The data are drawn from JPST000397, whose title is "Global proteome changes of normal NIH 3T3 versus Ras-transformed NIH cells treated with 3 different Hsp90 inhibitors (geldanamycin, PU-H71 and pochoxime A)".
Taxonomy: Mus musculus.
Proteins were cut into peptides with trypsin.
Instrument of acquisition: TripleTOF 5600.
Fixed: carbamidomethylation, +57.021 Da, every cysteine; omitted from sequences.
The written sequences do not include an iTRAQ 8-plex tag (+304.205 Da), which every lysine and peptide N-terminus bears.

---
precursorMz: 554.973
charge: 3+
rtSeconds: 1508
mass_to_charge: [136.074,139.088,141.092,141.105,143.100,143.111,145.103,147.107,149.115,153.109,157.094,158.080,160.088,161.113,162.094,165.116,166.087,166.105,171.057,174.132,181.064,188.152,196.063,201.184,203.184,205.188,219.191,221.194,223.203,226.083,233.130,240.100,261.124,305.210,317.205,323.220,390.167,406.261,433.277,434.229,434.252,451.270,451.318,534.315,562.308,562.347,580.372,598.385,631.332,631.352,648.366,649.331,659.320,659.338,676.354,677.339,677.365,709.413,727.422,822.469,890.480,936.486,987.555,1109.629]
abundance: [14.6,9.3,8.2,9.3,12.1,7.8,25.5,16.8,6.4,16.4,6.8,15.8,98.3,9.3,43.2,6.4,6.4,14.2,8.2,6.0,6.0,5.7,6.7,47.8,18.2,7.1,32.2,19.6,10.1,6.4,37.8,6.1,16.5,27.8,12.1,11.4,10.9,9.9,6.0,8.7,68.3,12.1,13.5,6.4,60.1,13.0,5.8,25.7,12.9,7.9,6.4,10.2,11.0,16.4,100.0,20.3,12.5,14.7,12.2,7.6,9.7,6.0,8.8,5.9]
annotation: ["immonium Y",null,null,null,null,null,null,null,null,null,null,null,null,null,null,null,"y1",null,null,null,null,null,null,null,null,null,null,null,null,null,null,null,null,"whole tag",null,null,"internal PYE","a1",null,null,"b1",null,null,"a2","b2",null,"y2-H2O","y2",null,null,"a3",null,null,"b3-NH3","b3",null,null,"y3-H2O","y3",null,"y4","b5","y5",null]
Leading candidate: EQNPYEKF (confident, 99%)
Mods: only the fixed ones
Calculated monoisotopic mass: 1661.8874 Da
Matched intensity: 37%
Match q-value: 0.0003
Taxon: Mus musculus